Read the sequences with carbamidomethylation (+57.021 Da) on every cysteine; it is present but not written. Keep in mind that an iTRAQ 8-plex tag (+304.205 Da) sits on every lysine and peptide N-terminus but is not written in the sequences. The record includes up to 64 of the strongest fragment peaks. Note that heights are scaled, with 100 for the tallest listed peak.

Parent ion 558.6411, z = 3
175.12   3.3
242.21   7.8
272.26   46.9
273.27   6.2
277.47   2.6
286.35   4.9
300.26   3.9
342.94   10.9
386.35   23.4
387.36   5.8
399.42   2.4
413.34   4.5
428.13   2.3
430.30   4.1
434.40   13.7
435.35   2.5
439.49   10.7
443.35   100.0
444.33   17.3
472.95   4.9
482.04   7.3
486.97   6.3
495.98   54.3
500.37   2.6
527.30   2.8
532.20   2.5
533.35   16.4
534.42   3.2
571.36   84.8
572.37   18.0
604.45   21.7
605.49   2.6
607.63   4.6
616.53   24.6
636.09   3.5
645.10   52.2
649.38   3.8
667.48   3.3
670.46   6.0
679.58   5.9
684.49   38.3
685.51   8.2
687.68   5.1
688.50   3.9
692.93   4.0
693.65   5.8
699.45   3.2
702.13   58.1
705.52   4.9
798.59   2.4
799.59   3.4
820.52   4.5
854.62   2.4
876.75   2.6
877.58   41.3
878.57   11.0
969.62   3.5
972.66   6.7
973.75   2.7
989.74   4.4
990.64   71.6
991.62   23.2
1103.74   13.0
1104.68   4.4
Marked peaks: 443.35 is y4, 571.36 is y5, 990.64 is b7, 702.13 is b11²⁺, 495.98 is b7²⁺, 645.10 is b10²⁺, 272.26 is y2, 877.58 is b6, 684.49 is y6, 616.53 is b9²⁺, 386.35 is y3, 991.62 is b7 M+1, 604.45 is b3, 572.37 is y5 M+1, 444.33 is y4 M+1, 533.35 is b2, 434.40 is b1, 1103.74 is b8, 878.57 is b6 M+1, 342.94 is y6²⁺, 439.49 is b6²⁺, 685.51 is y6 M+1, 972.66 is b7-H2O, 387.36 is y3 M+1, 705.52 is b4, 286.35 is y5²⁺, 820.52 is b5, 1104.68 is b8 M+1, 692.93 is b11-H2O²⁺, 969.62 is y9, 667.48 is y6-NH3, 534.42 is b2 M+1, 973.75 is b7-H2O M+1, 605.49 is b3 M+1, 435.35 is b1 M+1, 399.42 is y7²⁺, 854.62 is y8
Best match: EVATDGLLQGNPR (secure)
Modified residues: only the fixed ones
Molecular formula: C64[13C]7H120N21[15N]O24
Monoisotopic mass: 1672.9051 Da
Error: -2.2 ppm
Intensity explained: 88%
Cleavages seen: 11 of 12
Measured neutral mass: 1672.901 Da
Order not shown by the fragments: P12-R13

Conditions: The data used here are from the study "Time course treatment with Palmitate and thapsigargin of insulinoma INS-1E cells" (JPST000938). The sample analysed here came from Rattus rattus. Experimental condition: material: INS-1E insulinoma cells; strain: INS-1E. Digested with trypsin. Data were collected with CID fragmentation on LTQ Orbitrap Velos. Low-resolution MS/MS; allow 0.5 m/z on fragment masses.